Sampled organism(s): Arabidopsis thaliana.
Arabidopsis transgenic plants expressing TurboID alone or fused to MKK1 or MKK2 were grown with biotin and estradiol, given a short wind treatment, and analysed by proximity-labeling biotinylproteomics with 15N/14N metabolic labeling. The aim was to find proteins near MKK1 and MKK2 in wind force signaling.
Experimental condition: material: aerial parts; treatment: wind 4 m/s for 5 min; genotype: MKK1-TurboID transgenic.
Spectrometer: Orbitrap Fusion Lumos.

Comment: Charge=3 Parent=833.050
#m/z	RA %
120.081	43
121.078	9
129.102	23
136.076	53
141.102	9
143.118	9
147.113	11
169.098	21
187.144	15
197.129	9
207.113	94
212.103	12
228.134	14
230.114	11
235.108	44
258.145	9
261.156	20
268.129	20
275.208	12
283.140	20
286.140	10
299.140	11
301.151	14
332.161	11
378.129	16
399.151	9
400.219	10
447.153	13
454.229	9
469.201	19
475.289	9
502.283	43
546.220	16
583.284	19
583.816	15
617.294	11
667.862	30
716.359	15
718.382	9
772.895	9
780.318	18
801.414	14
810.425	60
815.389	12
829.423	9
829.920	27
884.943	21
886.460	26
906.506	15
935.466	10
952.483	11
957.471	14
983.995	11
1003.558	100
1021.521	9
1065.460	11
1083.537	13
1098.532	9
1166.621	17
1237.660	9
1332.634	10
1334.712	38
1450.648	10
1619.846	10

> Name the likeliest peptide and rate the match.
1. SFFDDS(ph)VPSTPAYPGNLFAEKK	90%
2. S(ph)FFDDSVPSTPAYPGNLFAEKK	10%
The fragments leave the site open.

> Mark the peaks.
120.08 [immonium F], 129.10 [y1-H2O], 136.08 [immonium Y], 141.10 [internal-PA-CO], 147.11 [y1], 169.10 [internal-PA], 197.13 [internal-VP], 207.11 [a2], 228.13 [internal-NL], 235.11 [b2], 258.15 [internal-EK], 261.16 [internal-LF], 268.13 [internal-PST-H2O], 275.21 [y2], 286.14 [internal-PST], 332.16 [internal-PAY], 378.13 [internal-FDD], 454.23 [internal-PSTPA], 475.29 [y4], 502.28 [y9²⁺], 583.82 [y10²⁺], 617.29 [internal-PSTPAY], 667.86 [y12²⁺], 718.38 [y13²⁺], 780.32 [b7-H3PO4], 801.41 [y15-H2O²⁺], 810.43 [y15²⁺], 906.51 [y8], 1003.56 [y9], 1065.46 [b10-H3PO4], 1166.62 [y10], 1237.66 [y11], 1334.71 [y12], 1619.85 [y15]

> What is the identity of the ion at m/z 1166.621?
m/z 1166.621 is due to y10, that is, the last 10 residues (YPGNLFAEKK), charge 1+.

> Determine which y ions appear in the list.
y1, y2, y4, y8, y9, y10, y11, y12, y13 and y15.